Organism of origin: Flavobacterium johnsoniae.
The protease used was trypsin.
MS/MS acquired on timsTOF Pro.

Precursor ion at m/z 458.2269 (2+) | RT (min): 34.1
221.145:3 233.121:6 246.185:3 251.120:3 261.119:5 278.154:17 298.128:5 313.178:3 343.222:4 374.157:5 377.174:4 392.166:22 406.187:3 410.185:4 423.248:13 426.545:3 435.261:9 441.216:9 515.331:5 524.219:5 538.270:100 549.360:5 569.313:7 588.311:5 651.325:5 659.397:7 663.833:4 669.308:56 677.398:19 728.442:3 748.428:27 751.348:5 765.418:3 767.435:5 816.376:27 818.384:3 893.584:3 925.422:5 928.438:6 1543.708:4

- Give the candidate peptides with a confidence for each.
  VFMPYMK
Chance of being right: 0.99
Also possible: none close

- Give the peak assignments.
  y2+ at 278.154, internal-MPY at 392.166, y3+ at 441.216, y4+ at 538.270, y5+ at 669.308, y6+ at 816.376

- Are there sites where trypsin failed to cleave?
  No, none.

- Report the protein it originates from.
  DUF4374 domain-containing protein (SAMN05444388_10724, A0A1M5QH71), residues 195 to 201 (shared; other genes: 1).